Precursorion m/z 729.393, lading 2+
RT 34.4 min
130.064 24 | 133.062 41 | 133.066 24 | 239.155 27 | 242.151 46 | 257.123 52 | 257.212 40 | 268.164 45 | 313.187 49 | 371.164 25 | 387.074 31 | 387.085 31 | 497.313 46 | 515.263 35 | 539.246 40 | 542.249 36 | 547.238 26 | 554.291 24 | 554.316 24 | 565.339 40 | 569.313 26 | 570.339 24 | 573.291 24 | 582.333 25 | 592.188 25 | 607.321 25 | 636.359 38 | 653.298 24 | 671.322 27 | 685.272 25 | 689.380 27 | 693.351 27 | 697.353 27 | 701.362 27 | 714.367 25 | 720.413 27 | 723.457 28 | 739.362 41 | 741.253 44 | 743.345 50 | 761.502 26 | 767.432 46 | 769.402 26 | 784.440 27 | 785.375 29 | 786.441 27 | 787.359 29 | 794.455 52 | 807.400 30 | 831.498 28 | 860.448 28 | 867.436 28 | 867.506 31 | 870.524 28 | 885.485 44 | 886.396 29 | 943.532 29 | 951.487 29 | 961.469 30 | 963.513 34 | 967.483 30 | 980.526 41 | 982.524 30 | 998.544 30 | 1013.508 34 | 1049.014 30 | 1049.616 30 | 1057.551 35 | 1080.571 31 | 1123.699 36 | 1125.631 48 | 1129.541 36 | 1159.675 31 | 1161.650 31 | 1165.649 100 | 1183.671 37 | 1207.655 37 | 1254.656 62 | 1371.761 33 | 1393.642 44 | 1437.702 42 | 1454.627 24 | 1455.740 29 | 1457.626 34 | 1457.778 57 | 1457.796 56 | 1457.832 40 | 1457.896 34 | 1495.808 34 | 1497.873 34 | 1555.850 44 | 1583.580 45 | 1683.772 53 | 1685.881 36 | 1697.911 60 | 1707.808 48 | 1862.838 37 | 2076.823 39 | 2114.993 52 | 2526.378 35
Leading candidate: QLALATWTIQGAAN
Reliability: 0.98
Other contenders: n/a
Modifications: none
Calculated monoisotopic mass: 1456.7674 Da
Bonds covered: 10 of 13
From protein: Transferrin receptor protein 1 (TFRC, P02786)
Taxon: Homo sapiens
Measured neutral mass: 1456.771 Da
Residues the ladder does not order: Q1-L2, L4-A5, Q10-G11
Annotated peaks:
133.06  y1
242.15  b2
257.12  y3-H2O
313.19  b3
497.31  b5
573.29  y6
720.41  p-H2O(2+)
767.43  b7-NH3
784.44  b7
860.45  y8
867.51  b8-H2O
885.49  b8
961.47  y9
980.53  b9-H2O
998.54  b9
1165.65  b11-H2O
1183.67  b11
1254.66  b12
1457.78  p

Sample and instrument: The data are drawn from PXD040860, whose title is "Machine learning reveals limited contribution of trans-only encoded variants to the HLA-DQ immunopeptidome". The biological material was derived from Homo sapiens. Conditions of this sample: run type: fraction series; strain: IHW09072; material: HLA-homozygous B lymphoblastoid cells; medium: RPMI with 15% fetal bovine serum and sodium pyruvate; extract: HLA-DQ-bound peptides (SPVL3 antibody affinity eluate); fraction: RP-HPLC fraction 24. Protease: none. The instrument was TripleTOF 5600.